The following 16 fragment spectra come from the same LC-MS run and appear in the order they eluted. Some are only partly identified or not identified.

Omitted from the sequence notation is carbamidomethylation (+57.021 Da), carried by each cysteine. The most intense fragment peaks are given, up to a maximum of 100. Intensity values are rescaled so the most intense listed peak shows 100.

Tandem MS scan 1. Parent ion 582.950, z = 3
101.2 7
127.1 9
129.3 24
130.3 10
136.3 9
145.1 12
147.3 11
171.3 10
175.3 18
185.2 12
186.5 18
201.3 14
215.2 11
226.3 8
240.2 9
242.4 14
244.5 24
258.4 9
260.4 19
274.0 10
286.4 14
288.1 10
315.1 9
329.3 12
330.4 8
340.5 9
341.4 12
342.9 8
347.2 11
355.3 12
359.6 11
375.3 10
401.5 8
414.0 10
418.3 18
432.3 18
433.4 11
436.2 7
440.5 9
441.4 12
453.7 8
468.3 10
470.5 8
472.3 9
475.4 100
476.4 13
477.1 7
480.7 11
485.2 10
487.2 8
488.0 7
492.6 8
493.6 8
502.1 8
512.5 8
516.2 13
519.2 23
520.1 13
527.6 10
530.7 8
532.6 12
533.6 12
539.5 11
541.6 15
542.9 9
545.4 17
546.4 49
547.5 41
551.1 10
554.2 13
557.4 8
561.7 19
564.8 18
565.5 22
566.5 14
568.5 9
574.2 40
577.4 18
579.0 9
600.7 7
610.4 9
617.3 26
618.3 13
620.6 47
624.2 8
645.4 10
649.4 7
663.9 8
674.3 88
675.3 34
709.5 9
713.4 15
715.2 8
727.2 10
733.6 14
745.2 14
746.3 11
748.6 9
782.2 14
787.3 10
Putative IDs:
1) EKETGEAVDLGAAGAGDR with an M+1 precursor: firm
Formula: C70H116N22O30; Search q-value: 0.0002
Explained peaks: 175.3 y1, 258.4 b2, 347.2 y3, 418.3 y4, 470.5 b4-H2O, 475.4 y5, 476.4 y5 iso1, 545.4 b5, 546.4 y6, 565.5 b11^2+, 617.3 y7, 618.3 y7 iso1, 674.3 y8 or b6

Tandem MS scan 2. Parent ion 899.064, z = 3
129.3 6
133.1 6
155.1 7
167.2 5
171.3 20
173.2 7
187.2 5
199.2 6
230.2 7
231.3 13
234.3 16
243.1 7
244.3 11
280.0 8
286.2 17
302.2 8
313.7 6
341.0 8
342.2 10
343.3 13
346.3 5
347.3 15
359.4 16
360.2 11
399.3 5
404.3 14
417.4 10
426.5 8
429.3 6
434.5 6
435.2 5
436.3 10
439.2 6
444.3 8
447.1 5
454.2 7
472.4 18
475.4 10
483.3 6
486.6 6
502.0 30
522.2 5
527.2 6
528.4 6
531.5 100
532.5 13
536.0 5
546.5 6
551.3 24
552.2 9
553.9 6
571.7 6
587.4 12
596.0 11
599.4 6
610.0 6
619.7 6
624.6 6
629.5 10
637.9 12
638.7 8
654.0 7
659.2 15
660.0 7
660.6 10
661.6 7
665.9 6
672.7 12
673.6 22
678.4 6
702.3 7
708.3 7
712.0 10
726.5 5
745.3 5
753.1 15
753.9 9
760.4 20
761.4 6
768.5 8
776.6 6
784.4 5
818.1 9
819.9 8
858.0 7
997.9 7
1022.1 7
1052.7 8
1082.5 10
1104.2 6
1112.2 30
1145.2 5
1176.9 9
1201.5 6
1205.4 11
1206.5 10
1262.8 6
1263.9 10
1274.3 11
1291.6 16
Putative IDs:
1) IGDGEDDETEECAGDVNQTKPSLSK with an M+1 precursor: tentative
2) IGDGEDDETEECAGDVN(deam)QTKPSLSK: speculative
3) IGDGEDDETEECAGDVNQ(deam)TKPSLSK: speculative
Explained peaks (best match): 129.3 y1-H2O, 171.3 b2, 234.3 y2, 286.2 b3, 343.3 b4, 347.3 y3, 417.4 y4-NH3, 434.5 y4, 454.2 b5-H2O, 472.4 b5, 502.0 y9^2+, 531.5 y5, 532.5 y5 iso1, 587.4 b6, 596.0 b11^2+, 753.1 y14^2+, 760.4 y7, 761.4 y7 iso1, 1082.5 b20^2+, 1112.2 y20^2+, 1176.9 y21^2+, 1205.4 y22^2+, 1262.8 y23^2+

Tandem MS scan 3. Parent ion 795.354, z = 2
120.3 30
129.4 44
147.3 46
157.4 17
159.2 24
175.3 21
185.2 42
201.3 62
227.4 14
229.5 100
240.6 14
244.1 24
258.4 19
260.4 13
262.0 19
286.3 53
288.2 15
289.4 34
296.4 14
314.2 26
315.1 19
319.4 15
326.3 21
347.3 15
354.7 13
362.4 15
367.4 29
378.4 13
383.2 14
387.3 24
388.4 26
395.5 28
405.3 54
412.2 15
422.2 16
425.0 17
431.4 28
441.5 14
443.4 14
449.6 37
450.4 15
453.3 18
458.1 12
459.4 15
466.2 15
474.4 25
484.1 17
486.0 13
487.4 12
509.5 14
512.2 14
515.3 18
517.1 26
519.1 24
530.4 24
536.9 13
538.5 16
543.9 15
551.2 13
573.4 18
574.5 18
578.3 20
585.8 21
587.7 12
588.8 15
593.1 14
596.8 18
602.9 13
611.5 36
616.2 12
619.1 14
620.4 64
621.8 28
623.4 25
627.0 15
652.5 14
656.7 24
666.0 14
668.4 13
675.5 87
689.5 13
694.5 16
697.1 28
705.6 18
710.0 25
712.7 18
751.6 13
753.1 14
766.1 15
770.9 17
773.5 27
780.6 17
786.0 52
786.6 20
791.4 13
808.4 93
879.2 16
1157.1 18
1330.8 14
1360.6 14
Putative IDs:
1) VEGFNYAGMGNSTNK with an M+1 precursor: fair
2) VEGFN(deam)YAGMGNSTNK: speculative
The 1 Da shift has two readings: isotope or deamidation.
Explained peaks (best match): 120.3 imm. F, 129.4 y1-H2O, 147.3 y1, 201.3 a2, 229.5 b2, 258.4 a3, 286.3 b3, 362.4 y3, 431.4 y4-H2O or y9-H2O^2+, 449.6 y4, 530.4 b5-NH3, 620.4 y6, 652.5 y12^2+, 751.6 y7, 786.0 prec-H2O^2+, 808.4 y8, 1360.6 y13

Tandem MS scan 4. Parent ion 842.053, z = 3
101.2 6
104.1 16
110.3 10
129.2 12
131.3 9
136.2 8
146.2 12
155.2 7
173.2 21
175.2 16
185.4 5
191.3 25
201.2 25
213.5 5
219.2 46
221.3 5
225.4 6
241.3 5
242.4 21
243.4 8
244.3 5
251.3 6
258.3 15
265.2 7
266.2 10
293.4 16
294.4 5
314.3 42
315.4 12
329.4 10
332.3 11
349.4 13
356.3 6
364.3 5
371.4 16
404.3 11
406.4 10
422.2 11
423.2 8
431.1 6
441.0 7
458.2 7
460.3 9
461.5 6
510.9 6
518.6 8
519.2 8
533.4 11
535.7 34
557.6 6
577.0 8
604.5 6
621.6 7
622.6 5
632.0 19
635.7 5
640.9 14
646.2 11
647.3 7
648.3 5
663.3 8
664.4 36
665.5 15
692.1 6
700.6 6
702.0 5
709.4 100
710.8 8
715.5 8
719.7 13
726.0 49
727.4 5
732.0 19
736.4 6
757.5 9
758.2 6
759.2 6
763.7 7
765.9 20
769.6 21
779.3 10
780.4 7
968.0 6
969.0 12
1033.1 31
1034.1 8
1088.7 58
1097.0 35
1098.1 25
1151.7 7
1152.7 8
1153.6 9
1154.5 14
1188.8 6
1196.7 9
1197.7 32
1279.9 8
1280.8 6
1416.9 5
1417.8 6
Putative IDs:
1) MSIQEYELIHQ(deam)DKEDESCLR: fair
Explained peaks: 104.1 imm. M, 136.2 imm. Y, 175.2 y1, 201.2 b2-H2O, 219.2 b2, 314.3 b3-H2O, 332.3 b3, 460.3 b4, 535.7 y4, 632.0 y10-H2O^2+, 640.9 y10^2+, 646.2 y15^3+ or y5-H2O, 664.4 y5, 665.5 y5 iso1, 709.4 y11^2+, 732.0 y17^3+, 765.9 y12^2+, 769.6 y18^3+, 779.3 y6, 1033.1 y16^2+, 1097.0 y17^2+, 1151.7 y9, 1153.6 y18^2+, 1417.8 y11

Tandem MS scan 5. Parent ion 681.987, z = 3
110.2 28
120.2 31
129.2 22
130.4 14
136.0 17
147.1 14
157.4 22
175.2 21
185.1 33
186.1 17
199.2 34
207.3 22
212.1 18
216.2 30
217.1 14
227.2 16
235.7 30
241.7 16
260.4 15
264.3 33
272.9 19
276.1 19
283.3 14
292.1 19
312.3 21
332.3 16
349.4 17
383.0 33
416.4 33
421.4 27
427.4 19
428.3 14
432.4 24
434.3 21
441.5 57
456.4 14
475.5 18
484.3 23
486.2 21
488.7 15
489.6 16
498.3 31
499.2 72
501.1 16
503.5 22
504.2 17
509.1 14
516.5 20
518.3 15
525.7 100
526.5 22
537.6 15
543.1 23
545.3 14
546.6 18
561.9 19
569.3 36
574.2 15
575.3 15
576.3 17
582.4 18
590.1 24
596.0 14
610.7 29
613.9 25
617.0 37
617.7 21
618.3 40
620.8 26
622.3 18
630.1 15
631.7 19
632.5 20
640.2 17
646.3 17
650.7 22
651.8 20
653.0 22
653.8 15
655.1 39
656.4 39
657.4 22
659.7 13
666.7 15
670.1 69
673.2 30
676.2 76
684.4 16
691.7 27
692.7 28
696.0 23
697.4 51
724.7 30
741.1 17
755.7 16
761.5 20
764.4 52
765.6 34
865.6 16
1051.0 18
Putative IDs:
1) CMEPHPEIPSTFNSLQR with an M+1 precursor: good
Formula: C87H135N25O28S2
Explained peaks: 120.2 imm. F, 175.2 y1, 292.1 b2, 383.0 y6^2+, 416.4 y3, 441.5 b7^2+, 525.7 y9^2+, 617.0 y5, 640.2 b11^2+, 646.3 y11^2+, 655.1 b5, 764.4 y6, 765.6 y6 iso1, 865.6 y7

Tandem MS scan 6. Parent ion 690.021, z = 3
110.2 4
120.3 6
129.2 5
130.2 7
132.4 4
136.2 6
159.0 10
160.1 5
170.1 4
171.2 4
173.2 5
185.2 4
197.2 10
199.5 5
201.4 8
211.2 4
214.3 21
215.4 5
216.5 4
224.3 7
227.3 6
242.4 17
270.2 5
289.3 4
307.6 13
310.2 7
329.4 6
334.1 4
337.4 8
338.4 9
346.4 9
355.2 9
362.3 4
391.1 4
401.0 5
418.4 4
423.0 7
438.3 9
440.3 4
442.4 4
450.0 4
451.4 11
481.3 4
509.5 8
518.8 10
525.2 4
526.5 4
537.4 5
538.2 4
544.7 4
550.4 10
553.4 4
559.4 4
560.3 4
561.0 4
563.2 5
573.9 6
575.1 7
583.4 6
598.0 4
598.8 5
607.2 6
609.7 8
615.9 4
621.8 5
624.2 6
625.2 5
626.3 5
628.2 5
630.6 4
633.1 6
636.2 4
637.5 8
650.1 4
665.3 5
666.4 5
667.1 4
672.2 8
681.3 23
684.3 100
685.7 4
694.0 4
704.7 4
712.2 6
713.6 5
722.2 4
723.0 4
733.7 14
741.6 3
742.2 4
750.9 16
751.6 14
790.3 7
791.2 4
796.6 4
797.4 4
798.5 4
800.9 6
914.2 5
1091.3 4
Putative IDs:
1) QLILVGDHCQ(deam)LGPVVMCK: good
Formula: C89H150N24O26S3; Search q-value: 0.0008
Explained peaks: 214.3 a2, 242.4 b2, 307.6 y2, 338.4 b3-NH3, 355.2 b3, 438.3 y3, 518.8 b9^2+, 537.4 y4, 684.3 prec-H2O^3+, 733.7 y6, 751.6 y13^2+

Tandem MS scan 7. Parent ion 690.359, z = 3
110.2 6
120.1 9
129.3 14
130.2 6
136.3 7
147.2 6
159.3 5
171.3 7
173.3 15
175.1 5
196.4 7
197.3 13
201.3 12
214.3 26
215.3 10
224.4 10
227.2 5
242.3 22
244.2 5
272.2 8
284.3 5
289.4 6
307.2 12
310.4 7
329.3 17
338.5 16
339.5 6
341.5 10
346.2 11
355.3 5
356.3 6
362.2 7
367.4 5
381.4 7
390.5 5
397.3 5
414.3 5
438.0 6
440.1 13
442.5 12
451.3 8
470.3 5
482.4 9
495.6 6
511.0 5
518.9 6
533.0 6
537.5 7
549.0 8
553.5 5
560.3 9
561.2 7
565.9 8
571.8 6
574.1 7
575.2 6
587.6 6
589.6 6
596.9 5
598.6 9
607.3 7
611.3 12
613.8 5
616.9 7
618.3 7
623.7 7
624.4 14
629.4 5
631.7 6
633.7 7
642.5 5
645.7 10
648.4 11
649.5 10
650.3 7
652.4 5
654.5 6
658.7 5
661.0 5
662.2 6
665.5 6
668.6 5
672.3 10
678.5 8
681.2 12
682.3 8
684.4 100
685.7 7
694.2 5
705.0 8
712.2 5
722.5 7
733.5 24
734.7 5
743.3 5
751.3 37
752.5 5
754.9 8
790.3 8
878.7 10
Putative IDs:
1) IPHEFHTSIKGVFSSEPR with an M+1 precursor: good
Formula: C94H142N26O27; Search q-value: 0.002
Explained peaks: 110.2 imm. H, 120.1 imm. F, 175.1 y1, 201.3 y3^2+, 272.2 y2, 482.4 y13^3+, 560.3 y10^2+, 624.4 b11^2+ or b5, 684.4 prec-H2O^3+

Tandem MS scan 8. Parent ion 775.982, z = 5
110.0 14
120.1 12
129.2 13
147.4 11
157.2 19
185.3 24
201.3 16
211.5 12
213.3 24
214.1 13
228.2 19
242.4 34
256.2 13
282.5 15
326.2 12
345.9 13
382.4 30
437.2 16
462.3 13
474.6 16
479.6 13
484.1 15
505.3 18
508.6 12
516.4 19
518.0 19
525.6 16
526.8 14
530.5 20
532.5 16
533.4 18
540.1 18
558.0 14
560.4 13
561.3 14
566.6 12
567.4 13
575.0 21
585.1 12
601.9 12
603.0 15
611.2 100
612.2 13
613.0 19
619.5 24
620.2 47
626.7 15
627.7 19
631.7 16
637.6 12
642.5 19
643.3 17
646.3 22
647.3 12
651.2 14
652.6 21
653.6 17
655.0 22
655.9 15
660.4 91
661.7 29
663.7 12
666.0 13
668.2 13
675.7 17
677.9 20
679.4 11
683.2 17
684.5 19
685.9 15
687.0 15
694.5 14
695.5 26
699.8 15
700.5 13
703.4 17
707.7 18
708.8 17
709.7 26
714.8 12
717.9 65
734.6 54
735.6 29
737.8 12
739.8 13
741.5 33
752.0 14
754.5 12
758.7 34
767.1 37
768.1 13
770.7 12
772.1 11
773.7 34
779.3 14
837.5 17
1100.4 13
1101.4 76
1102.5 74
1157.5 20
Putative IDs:
1) SPSPTVHASSTPAVNIQPDIAGGWDWHTKPGGFGMGSK with an M+1 precursor: tentative
2) SPSPTVHASSTPAVN(deam)IQPDIAGGWDWHTKPGGFGMGSK: speculative
The 1 Da shift has two readings: isotope or deamidation.
Explained peaks (best match): 110.0 imm. H, 120.1 imm. F, 157.2 a2, 611.2 b13^2+, 660.4 b14^2+, 683.2 y7, 734.6 y21^3+, 837.5 y9, 1101.4 y21^2+

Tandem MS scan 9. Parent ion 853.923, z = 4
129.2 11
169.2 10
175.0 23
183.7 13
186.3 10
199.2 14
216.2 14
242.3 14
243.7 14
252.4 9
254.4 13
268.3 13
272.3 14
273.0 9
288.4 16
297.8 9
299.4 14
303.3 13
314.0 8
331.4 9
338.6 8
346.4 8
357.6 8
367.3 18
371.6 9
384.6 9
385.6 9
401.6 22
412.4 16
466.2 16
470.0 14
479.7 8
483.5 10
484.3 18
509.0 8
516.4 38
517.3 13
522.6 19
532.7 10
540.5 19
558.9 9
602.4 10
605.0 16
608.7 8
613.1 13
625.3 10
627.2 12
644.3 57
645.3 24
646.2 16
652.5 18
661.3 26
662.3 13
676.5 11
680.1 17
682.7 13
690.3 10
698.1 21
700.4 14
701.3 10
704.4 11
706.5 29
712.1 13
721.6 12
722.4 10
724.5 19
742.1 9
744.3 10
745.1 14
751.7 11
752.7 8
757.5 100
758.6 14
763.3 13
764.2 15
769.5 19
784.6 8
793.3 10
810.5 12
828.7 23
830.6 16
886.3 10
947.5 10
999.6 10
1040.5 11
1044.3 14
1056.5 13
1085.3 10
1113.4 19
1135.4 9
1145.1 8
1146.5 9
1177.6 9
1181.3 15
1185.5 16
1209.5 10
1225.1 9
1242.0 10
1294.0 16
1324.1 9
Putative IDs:
1) KAVLASMDNENMHTPDIGGQGTTSQAIQDIIR with an M+1 precursor: tentative
2) KAVLASMDNEN(deam)MHTPDIGGQGTTSQAIQDIIR: speculative
3) KAVLASMDNENMHTPDIGGQGTTSQ(deam)AIQDIIR: speculative
4) KAVLASMDN(deam)ENMHTPDIGGQGTTSQAIQDIIR: speculative
Explained peaks (best match): 175.0 y1, 242.3 b5^2+, 288.4 y2, 299.4 b3, 401.6 y3, 412.4 b4, 483.5 b5, 516.4 y4, 517.3 y4 iso1, 644.3 y5, 645.3 y5 iso1, 721.6 b13^2+, 757.5 y6, 758.6 y6 iso1, 828.7 y7, 1242.0 y23^2+

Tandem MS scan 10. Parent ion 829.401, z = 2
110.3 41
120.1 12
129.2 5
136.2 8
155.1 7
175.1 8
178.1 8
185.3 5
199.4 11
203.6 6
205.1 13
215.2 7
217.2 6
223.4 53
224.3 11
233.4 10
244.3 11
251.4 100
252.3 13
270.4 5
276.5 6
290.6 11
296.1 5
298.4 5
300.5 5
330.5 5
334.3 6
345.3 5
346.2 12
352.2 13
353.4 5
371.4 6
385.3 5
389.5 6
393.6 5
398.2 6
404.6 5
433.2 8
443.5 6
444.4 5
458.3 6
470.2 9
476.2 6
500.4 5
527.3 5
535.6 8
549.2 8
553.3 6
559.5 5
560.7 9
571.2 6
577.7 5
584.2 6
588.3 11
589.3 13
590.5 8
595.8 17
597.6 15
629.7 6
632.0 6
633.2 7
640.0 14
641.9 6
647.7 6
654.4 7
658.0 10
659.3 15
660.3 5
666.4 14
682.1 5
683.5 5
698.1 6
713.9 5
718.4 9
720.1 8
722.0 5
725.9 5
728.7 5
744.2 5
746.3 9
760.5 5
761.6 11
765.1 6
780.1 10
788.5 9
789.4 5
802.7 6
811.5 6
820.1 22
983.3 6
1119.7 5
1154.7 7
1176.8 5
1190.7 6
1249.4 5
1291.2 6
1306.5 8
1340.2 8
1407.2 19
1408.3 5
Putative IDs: no confident match

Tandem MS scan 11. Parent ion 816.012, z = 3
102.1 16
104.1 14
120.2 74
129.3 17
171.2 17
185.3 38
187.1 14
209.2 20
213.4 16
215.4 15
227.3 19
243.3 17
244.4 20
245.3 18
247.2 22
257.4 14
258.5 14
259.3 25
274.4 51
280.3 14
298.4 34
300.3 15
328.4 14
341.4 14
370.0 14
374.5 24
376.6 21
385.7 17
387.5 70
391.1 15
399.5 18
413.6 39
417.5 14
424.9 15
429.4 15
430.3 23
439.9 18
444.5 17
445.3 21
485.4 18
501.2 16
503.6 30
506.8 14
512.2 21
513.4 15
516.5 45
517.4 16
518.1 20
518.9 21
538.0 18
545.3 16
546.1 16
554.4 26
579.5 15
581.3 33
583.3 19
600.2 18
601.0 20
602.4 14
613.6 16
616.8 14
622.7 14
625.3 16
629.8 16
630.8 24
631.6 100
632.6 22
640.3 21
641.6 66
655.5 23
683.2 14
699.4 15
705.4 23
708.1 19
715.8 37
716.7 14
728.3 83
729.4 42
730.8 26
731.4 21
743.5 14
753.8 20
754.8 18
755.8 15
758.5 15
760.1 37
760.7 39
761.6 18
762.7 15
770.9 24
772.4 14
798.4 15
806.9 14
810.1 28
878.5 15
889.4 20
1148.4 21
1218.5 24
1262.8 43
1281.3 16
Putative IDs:
1) QPDKEFCFMDEEEEDEIRV with an M+1 precursor: firm
Formula: C103H153N25O40S2; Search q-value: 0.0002
Explained peaks: 104.1 imm. M, 120.2 imm. F, 274.4 y2, 341.4 b3, 387.5 y3, 516.5 y4, 517.4 y4 iso1, 631.6 y5, 632.6 y5 iso1, 743.5 y6-NH3, 760.7 y6, 761.6 y6 iso1, 810.1 prec-H2O^3+, 1262.8 y10

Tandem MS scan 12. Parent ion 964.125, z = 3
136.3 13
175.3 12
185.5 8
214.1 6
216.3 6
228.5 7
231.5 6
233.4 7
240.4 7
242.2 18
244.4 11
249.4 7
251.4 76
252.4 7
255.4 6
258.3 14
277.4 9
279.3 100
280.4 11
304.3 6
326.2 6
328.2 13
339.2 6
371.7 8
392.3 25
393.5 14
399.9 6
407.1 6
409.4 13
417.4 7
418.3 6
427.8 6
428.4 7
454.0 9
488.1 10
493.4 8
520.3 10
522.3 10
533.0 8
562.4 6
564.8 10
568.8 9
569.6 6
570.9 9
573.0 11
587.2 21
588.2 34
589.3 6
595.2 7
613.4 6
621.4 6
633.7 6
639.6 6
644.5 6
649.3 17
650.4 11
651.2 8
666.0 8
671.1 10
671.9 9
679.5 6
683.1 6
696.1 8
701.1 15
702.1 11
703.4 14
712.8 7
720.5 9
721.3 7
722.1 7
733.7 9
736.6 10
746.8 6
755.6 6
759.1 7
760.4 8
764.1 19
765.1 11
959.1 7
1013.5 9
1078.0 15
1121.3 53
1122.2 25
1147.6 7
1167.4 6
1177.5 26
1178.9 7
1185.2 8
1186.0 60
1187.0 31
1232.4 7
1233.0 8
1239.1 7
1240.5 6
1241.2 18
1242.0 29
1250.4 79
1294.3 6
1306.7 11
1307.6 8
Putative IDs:
1) DYIQESENIASLHN(deam)QITACDAVLER: speculative
2) DYIQESEN(deam)IASLHNQITACDAVLER: speculative
3) DYIQESENIASLHNQ(deam)ITACDAVLER: speculative
Too few site-determining ions to place the modification firmly.
Explained peaks (best match): 136.3 imm. Y, 175.3 y1, 251.4 a2, 279.3 b2, 304.3 y2, 392.3 b3, 417.4 y3, 520.3 b4, 649.3 b5, 696.1 y12^2+, 736.6 b6, 1013.5 y18^2+, 1078.0 y19^2+, 1121.3 y20^2+, 1147.6 y10, 1186.0 y21^2+, 1241.2 y22-H2O^2+, 1250.4 y22^2+, 1294.3 b23^2+, 1306.7 y23^2+

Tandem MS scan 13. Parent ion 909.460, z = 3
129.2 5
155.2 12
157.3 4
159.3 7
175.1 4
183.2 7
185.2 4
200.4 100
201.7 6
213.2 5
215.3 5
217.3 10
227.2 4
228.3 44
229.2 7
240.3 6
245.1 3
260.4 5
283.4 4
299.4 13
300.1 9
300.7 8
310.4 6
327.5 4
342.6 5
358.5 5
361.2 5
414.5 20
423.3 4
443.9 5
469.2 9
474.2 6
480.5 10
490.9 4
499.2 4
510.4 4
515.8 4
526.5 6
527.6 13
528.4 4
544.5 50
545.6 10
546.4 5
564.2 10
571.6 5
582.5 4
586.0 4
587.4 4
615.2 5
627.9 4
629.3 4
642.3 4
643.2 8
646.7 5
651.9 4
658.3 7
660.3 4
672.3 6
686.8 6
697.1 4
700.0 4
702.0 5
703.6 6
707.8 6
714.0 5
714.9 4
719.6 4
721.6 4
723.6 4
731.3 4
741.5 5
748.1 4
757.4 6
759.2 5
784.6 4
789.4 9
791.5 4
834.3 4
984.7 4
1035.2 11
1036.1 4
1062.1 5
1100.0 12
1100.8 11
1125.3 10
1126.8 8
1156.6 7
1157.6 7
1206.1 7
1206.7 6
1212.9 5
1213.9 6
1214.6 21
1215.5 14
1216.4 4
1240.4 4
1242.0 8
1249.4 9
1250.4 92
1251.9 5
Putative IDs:
1) NIADLMTQAGVEELDPEN(deam)KIPTAQK: tentative
2) NIADLMTQAGVEELDPENKIPTAQ(deam)K: speculative
Too few site-determining ions to place the modification firmly.
Explained peaks (best match): 200.4 a2, 228.3 b2, 299.4 b3, 414.5 b4, 526.5 y5-H2O, 544.5 y5, 545.6 y5 iso1, 564.2 y10^2+, 741.5 b7-H2O, 984.7 y18^2+, 1035.2 y19^2+, 1126.8 y10, 1214.6 y22^2+, 1250.4 y23^2+

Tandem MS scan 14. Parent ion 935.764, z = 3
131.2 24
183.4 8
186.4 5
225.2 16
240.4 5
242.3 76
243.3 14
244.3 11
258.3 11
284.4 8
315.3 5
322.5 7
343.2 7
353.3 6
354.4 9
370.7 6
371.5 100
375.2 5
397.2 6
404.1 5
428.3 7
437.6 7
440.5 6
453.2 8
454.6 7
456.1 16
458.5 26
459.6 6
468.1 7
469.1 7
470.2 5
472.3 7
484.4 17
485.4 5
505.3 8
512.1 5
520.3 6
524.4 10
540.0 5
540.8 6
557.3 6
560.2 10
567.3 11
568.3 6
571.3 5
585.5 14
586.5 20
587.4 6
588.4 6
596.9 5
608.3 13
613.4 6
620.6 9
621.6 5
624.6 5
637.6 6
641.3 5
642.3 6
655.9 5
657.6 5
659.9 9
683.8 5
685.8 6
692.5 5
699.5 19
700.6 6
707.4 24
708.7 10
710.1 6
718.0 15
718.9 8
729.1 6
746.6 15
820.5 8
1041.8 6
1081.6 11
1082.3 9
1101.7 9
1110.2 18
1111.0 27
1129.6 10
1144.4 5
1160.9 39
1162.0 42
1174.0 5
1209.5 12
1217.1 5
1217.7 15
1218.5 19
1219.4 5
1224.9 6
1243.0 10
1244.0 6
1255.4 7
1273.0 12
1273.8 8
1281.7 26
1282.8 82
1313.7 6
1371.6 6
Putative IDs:
1) AIHMALDCCGIAGPLEQFISDTCPK with an M+1 precursor: fair
2) AIHMALDCCGIAGPLEQ(deam)FISDTCPK: speculative
The 1 Da shift has two readings: isotope or deamidation.
Explained peaks (best match): 354.4 y6^2+, 404.1 y3, 453.2 b4, 484.4 y8^2+, 505.3 y4, 524.4 b5, 707.4 y6, 718.0 y12^2+, 746.6 y13^2+, 820.5 y7, 1129.6 b10, 1313.7 b12

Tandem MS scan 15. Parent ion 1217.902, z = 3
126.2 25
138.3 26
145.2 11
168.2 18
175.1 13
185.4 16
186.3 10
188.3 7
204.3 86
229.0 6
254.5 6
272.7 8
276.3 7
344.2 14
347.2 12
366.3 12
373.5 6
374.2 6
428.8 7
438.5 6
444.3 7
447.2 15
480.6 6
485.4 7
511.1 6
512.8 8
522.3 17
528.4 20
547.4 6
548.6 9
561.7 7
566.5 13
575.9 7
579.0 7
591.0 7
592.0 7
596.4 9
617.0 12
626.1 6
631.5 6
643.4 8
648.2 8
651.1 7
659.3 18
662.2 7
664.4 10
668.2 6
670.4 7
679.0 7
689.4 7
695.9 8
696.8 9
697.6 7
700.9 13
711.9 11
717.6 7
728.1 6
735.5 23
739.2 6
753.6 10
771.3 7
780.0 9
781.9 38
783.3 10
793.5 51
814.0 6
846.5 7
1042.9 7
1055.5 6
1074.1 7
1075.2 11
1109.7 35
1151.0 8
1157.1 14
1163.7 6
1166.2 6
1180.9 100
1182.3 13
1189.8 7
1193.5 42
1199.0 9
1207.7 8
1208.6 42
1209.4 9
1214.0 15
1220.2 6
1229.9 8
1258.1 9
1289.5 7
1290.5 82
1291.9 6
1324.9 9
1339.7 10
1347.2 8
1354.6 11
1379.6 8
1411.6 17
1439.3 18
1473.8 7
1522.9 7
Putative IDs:
1) AIVEDCSGIQFAPYTWSYPGIDKDFQDSGLDR with an M+1 precursor: tentative
Explained peaks: 175.1 y1, 185.4 b2, 528.4 b5, 547.4 y5, 591.0 y10^2+, 1163.7 y10-NH3, 1180.9 y10 or y20^2+, 1291.9 b12

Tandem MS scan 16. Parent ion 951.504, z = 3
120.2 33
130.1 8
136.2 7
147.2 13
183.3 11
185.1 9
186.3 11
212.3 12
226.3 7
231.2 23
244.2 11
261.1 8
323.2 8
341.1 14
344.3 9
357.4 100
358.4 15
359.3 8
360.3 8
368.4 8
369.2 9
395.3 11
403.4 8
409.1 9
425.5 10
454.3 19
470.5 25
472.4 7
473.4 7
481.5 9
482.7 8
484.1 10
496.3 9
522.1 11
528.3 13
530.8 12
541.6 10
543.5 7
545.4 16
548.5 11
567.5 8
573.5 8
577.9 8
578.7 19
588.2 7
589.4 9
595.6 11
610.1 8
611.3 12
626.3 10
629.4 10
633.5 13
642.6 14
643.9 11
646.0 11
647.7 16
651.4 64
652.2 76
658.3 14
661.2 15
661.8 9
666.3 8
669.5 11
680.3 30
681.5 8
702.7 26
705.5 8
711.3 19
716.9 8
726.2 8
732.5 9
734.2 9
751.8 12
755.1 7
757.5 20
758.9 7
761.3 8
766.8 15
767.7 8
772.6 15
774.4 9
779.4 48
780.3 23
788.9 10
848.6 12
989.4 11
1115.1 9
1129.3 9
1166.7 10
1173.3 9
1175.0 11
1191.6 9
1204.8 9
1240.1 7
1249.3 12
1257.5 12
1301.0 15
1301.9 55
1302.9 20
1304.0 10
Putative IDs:
1) IANLMHVPPSLFTEPNEISQYLPIK with an M+1 precursor: fair
2) IANLMHVPPSLFTEPN(deam)EISQYLPIK: speculative
The 1 Da shift has two readings: isotope or deamidation.
Explained peaks (best match): 120.2 imm. F, 136.2 imm. Y, 147.2 y1, 185.1 b2, 357.4 y3, 358.4 y3 iso1, 395.3 b4-NH3, 470.5 y4, 481.5 y8^2+, 543.5 b5, 633.5 y5, 651.4 y11^2+, 661.2 b12^2+, 680.3 b6, 681.5 b6 iso1, 766.8 y13^2+, 779.4 b7, 780.3 b7 iso1, 848.6 y7, 1191.6 b21^2+, 1204.8 y10, 1301.9 y11, 1302.9 y11 iso1

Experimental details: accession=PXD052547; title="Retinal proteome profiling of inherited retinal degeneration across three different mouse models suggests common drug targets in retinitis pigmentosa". The sample comes from Mus musculus. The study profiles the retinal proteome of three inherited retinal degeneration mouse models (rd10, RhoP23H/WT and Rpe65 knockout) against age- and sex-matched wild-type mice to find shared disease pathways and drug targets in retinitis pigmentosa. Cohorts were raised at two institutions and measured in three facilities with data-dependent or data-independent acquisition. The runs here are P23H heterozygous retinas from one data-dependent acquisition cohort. Conditions of this sample: material: retina; genotype: RhoP23H/WT heterozygous; health: retinitis pigmentosa model (autosomal dominant). Peptides were produced with trypsin as the protease. Spectra from Orbitrap Fusion Lumos, fragmentation method HCD. Fragments were measured at unit resolution, so match them within 0.5 m/z.